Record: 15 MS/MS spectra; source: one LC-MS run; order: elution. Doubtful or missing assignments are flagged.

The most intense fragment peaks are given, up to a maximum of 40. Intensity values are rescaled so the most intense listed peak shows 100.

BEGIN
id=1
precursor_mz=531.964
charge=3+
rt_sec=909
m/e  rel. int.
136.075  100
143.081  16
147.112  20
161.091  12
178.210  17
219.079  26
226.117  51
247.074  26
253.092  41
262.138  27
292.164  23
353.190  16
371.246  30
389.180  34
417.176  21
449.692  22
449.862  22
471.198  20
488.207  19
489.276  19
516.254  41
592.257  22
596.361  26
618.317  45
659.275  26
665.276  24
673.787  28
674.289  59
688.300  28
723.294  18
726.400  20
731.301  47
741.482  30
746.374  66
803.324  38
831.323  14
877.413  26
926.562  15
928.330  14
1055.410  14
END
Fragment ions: {"b2": 143.081, "y1": 147.112, "y7²⁺": 371.246, "y11²⁺": 596.361, "y13²⁺": 726.400, "y7": 741.482, "y9": 926.562}
Sequence: AAMEHKGQPTVILAK
Confidence: 0.90
Runners-up: -
Monoisotopic mass: 1592.8708 Da; Order taken from the database: M3-E4, H5-K6, G7-Q8, P9-A14

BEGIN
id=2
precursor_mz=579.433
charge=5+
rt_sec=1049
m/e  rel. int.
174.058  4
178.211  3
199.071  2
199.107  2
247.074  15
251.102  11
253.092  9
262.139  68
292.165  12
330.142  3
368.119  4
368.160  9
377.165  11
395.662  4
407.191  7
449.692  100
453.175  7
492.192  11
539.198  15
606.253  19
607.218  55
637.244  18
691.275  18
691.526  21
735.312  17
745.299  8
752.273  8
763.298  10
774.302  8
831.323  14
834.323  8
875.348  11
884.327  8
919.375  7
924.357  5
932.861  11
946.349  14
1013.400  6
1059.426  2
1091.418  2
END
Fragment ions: none
Sequence: none found

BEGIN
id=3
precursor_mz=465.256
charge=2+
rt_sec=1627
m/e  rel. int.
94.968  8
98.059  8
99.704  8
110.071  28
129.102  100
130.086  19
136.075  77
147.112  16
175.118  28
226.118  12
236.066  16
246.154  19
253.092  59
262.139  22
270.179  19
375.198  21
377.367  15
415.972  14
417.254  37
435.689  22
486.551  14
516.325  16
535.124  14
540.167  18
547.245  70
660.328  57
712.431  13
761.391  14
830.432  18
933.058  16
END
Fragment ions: {"a2": 129.102, "y1": 175.118, "y2": 246.154, "b3": 270.179, "y3": 375.198, "y5": 547.245, "y6": 660.328, "y8": 830.432}
Sequence: VGILGDEAR
Confidence: 0.95
Runners-up: -
Monoisotopic mass: 928.4978 Da; Order taken from the database: G2-I3, G5-D6

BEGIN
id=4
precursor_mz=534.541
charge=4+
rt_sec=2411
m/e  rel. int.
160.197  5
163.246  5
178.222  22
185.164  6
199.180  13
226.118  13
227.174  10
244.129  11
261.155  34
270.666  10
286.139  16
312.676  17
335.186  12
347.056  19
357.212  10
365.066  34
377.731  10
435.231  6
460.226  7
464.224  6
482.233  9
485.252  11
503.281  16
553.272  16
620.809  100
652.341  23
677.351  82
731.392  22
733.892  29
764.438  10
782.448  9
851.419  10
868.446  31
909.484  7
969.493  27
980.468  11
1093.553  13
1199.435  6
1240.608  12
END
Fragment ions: {"LL-CO internal": 199.180, "LL internal": 227.174, "y2-NH3": 244.129, "y2": 261.155, "LGD internal": 286.139, "b6²⁺": 335.186, "y8²⁺": 485.252, "y4": 503.281, "b5-NH3": 553.272, "y11²⁺": 620.809, "b6-NH3": 652.341, "y12²⁺": 677.351, "y6": 731.392, "y13²⁺": 733.892, "b7-H2O": 764.438, "b7": 782.448, "y7-NH3": 851.419, "y7": 868.446, "y8": 969.493, "y11": 1240.608}
Sequence: QKNAQVLLGDVTHIDLENK
Confidence: 0.90
Runners-up: -
Monoisotopic mass: 2134.1382 Da; Order taken from the database: Q1-V6, G9-V11, I14-D15, L16-E17, N18-K19

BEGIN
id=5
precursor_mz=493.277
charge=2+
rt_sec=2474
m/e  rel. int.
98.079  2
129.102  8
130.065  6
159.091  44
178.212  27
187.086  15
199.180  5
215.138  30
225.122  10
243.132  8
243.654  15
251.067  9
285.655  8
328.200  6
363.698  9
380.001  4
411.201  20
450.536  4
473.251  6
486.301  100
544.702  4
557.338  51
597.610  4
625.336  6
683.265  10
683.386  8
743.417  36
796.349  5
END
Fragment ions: {"imm W": 159.091, "a2": 215.138, "b2-H2O": 225.122, "b2": 243.132, "y4²⁺": 243.654, "y6-NH3²⁺": 363.698, "b3-H2O": 411.201, "y4": 486.301, "y5": 557.338, "y6": 743.417}
Sequence: ELWAPITR
Confidence: 0.75
Runners-up: -
Likely also present: C[+57.0215]LKAPILSDSSC[+57.0215]K (3+, m/z 493.58): b4 473.251, y6 683.265, b6 683.386, y7 796.349

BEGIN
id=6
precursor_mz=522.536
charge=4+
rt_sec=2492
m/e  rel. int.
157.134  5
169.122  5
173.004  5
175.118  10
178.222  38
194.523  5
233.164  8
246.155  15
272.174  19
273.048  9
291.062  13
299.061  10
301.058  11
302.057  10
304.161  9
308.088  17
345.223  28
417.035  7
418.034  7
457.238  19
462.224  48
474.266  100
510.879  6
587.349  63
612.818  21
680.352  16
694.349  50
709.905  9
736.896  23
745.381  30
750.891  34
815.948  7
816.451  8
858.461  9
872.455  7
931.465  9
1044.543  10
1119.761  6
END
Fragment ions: {"y1": 175.118, "y2": 246.155, "y3": 345.223, "b5": 457.238, "y4": 474.266, "y5": 587.349, "b13²⁺": 612.818, "b14²⁺": 694.349, "y13²⁺": 709.905, "b15²⁺": 750.891, "y15²⁺": 815.948, "y15²⁺ iso1": 816.451}
Sequence: AAAKDPDVGRGVSYLIEVAR
Confidence: 0.90
Runners-up: -
Monoisotopic mass: 2086.1171 Da; Order taken from the database: A1-D5, P6-D7, V8-S13

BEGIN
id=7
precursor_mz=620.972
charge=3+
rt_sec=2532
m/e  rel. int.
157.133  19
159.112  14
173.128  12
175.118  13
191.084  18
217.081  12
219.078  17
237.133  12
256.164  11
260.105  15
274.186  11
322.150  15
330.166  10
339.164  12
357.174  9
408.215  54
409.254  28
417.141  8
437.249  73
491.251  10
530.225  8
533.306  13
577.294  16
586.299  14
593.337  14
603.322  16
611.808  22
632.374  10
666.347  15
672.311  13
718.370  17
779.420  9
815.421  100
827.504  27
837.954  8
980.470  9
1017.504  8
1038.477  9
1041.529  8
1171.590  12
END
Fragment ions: {"y1": 175.118, "a2": 191.084, "SE internal": 217.081, "b2": 219.078, "LAA internal": 256.164, "y2": 274.186, "SEL internal": 330.166, "PGTT internal": 357.174, "y7²⁺": 408.215, "b4-H2O": 417.141, "b5-H2O": 530.225, "y11-H2O²⁺": 577.294, "y11²⁺": 586.299, "y6": 718.370, "y7": 815.421, "y11": 1171.590}
Sequence: SMSELAAPGTTPSLDEVR
Confidence: 0.90
Runners-up: -
Monoisotopic mass: 1859.8935 Da; Order taken from the database: S1-M2, S3-A7, P8-T11, S13-E16

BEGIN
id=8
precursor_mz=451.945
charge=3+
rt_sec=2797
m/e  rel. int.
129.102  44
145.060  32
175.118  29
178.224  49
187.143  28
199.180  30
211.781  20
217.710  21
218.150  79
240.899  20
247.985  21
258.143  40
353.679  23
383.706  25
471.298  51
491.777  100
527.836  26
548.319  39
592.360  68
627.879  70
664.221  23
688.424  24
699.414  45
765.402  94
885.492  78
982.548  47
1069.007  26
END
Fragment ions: {"y1": 175.118, "y8²⁺": 471.298, "y9²⁺": 527.836, "y10²⁺": 592.360, "y11²⁺": 627.879}
Sequence: VAELLEVVGLRR
Confidence: 0.90
Runners-up: -
Monoisotopic mass: 1352.8140 Da; Order taken from the database: L5-R11
Likely also present: SGLLPWLRPDAK (3+, m/z 451.59): b2 145.060, y2 218.150, b3 258.143, y6 699.414, y7 885.492, y8 982.548

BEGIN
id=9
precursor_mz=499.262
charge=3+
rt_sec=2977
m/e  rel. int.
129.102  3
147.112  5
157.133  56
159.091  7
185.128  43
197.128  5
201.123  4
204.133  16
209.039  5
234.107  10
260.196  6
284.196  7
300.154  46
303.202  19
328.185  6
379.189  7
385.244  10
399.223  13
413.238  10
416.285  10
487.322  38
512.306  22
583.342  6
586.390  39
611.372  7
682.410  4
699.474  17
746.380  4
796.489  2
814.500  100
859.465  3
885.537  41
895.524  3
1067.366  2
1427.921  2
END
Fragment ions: {"y1-H2O": 129.102, "y1": 147.112, "imm W": 159.091, "y2": 260.196, "y6": 746.380, "y7": 859.465}
Sequence: ELWAHLGWQDIK
Confidence: 0.65
Runners-up: -
Likely also present: LADLVALVGK (2+, m/z 499.82): b2 185.128, y2 204.133, b3 300.154, y3 303.202, b4 413.238, y4 416.285, y5 487.322, b5 512.306, b6 583.342, y6 586.390, y7 699.474, y8 814.500, y9 885.537

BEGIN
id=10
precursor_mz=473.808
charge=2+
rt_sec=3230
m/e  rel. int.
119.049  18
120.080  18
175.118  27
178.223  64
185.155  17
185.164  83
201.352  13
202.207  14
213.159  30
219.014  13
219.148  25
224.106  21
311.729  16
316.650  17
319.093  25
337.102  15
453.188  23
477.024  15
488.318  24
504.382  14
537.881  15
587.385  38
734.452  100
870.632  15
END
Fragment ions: {"imm F": 120.080, "y1": 175.118, "a2": 185.164, "b2": 213.159, "y4": 488.318, "y5": 587.385, "y6": 734.452}
Sequence: LVFVSILR
Confidence: 0.85
Runners-up: -
Monoisotopic mass: 945.6011 Da; Order taken from the database: L1-V2, S5-L7

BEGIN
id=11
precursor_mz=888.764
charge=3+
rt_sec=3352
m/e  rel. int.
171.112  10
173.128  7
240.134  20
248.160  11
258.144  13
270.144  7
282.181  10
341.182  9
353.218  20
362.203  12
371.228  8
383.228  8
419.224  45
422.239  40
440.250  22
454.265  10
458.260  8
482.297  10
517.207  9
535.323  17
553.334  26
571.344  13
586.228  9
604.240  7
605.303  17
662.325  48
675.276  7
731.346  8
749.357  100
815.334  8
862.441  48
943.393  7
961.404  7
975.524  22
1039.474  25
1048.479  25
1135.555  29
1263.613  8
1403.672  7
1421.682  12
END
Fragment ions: none
Sequence: not identified
Some peaks fit a peptide that may have been co-isolated: VASISLPTSC[+57.0215]ASAGTQC[+57.0215]LISGWGNTK (3+, m/z 889.44): b2 171.112, y2 248.160, b3 258.144, y3 362.203, b4 371.228, y4 419.224, b5 458.260, b6 571.344, y5 605.303, y6 662.325, y7 749.357, y8 862.441, y9 975.524, y10 1135.555, y11 1263.613, y13 1421.682

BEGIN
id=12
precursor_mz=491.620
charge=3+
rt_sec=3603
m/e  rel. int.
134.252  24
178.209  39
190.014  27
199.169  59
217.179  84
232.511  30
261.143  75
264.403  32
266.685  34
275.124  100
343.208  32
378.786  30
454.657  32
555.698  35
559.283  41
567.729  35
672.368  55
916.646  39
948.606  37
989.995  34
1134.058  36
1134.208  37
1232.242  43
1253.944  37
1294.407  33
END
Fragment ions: {"y3": 343.208, "y5": 559.283, "y6": 672.368}
Sequence: YLIGQLLLSEPAR
Confidence: 0.90
Runners-up: -
Monoisotopic mass: 1471.8399 Da; Order taken from the database: Y1-L7, S9-E10, P11-R13

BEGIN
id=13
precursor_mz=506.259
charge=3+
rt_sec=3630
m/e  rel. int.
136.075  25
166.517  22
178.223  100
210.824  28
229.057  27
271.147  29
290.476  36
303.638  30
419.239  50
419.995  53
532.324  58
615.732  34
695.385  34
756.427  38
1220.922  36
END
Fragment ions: {"imm Y": 136.075, "y3": 419.239, "y4": 532.324, "y5": 695.385}
Sequence: QMISSFQYLFPR
Confidence: 0.90
Runners-up: -
Monoisotopic mass: 1515.7544 Da; Order taken from the database: Q1-Q7, F10-R12

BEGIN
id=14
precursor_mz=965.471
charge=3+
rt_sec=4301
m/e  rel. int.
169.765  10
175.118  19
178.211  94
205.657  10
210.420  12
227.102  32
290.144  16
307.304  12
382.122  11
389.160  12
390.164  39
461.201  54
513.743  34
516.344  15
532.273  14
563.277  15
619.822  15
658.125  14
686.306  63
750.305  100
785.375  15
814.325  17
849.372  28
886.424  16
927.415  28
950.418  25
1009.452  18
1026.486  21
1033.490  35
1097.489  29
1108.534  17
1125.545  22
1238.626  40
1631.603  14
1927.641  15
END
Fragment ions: {"y1": 175.118, "PE internal": 227.102, "y2": 290.144, "PEY internal": 390.164, "PEYA internal": 461.201, "y6-CH4SO": 686.306, "y6": 750.305, "y7-CH4SO": 785.375, "b8": 814.325, "y7": 849.372, "y8-CH4SO": 886.424, "b9": 927.415, "y8": 950.418, "b10-NH3": 1009.452, "b10": 1026.486, "y9-CH4SO": 1033.490, "y9": 1097.489, "b11": 1125.545, "b12": 1238.626}
Sequence: QAADQNADLVVLPEYAVFTVPTM[+15.9949]DDR
Confidence: 0.90
Runners-up: -
Monoisotopic mass: 2893.3804 Da; Order taken from the database: Q1-D8, P13-V17, P21-D24

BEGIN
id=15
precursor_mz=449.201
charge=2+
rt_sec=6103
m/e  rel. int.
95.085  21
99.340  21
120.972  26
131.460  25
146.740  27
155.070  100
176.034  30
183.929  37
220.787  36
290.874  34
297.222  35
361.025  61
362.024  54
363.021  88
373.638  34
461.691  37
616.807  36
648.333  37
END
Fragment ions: none
Sequence: no confident match

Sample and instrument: The sample is from Mycolicibacterium smegmatis. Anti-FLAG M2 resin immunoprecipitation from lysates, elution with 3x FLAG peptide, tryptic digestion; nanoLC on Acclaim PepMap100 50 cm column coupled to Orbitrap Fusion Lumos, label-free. Protease for the digest: trypsin. The peptide ions were fragmented by HCD; the mass spectrometer was Orbitrap Fusion Lumos.